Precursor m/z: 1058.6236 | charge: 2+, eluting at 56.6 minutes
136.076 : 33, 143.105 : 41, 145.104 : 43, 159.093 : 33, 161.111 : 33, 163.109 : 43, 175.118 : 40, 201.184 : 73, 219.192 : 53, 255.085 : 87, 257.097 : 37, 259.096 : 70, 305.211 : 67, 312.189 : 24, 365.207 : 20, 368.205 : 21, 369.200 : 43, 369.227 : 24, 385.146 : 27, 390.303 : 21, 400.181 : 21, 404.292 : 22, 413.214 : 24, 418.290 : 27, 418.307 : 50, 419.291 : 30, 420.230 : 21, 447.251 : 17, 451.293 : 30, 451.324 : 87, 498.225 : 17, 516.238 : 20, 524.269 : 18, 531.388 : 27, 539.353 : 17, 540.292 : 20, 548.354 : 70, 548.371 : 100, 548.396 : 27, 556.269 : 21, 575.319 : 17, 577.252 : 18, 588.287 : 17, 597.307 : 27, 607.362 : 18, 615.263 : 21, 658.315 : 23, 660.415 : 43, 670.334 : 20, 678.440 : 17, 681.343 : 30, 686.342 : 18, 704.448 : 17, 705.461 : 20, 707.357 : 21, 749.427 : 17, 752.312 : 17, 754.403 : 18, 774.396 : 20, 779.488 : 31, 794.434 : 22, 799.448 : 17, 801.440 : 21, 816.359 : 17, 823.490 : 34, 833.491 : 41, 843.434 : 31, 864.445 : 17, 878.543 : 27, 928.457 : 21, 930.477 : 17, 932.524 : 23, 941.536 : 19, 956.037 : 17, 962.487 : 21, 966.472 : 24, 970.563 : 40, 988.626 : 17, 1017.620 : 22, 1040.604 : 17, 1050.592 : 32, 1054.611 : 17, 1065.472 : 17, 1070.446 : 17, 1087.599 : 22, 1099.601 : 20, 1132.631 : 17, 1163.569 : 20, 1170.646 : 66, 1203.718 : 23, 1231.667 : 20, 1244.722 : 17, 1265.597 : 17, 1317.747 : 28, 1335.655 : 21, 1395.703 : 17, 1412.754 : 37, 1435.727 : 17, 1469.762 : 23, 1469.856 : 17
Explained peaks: {"451.324": "y1", "548.371": "y2", "704.448": "y4", "833.491": "y5", "1017.620": "y7", "418.290": "b1", "531.388": "b2", "660.415": "b3", "823.490": "b4", "970.563": "b5", "1099.601": "b6", "1170.646": "b7", "1412.754": "b9", "1469.762": "b10", "390.303": "a1", "136.076": "imm Y", "305.211": "tag ion"}
Candidates:
1. [+304.2054]-IIEYFEAIEGVPK[+304.2054] 99%
Modified residues: an iTRAQ 8-plex tag on the N-terminus and an iTRAQ 8-plex tag on K13
Matched intensity: 25%
Backbone bonds with an ion: 12 of 12
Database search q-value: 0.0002
Neutral mass: 2115.233 Da
Order not shown by the fragments: none

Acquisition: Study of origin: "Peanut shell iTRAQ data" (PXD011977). The sample under study is from Arachis hypogaea. Proteins were proteolysed with trypsin. Which instrument? TripleTOF 5600.